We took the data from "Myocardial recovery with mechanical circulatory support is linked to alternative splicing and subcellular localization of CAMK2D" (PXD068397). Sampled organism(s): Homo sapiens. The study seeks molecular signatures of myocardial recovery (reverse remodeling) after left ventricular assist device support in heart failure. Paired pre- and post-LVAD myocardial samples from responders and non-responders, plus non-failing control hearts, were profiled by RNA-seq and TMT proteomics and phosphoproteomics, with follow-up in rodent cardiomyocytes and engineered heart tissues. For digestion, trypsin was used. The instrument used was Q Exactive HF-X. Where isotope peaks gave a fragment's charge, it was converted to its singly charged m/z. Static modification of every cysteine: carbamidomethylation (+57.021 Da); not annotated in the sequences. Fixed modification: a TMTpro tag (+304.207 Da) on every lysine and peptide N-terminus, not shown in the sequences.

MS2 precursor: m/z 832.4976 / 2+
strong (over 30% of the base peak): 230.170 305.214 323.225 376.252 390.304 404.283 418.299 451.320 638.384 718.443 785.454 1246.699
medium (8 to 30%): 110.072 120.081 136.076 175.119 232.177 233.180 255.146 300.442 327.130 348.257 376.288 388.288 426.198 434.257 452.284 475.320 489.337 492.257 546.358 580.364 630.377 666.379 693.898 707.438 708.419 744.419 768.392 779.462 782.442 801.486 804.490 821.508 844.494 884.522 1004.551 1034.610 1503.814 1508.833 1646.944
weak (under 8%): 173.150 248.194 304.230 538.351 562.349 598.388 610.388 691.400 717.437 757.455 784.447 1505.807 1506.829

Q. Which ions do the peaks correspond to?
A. y1 +K at 451.320; y2 +E at 580.364; y3 +Q at 708.419; y4 +L at 821.508; y6 +NV at 1034.610; y8 +PN[Deamidated] at 1246.699; b1 +L at 418.299; b3 +PN[Deamidated] at 630.377; b4 +N at 744.419; y2-H2O at 562.349; y3-NH3 at 691.400; y5-NH3(2+) at 452.284; a1 at 390.304; internal PN[Deamidated]N at 327.130; internal PN[Deamidated]NV at 426.198; whole tag at 305.214

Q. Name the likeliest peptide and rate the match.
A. LPN[Deamidated]NVLQEK (prob. 98%)

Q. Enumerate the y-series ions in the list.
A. y1, y2, y3, y4, y6 and y8.

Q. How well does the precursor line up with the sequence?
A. m/z (calc) = 832.4974; error = +0.3 ppm.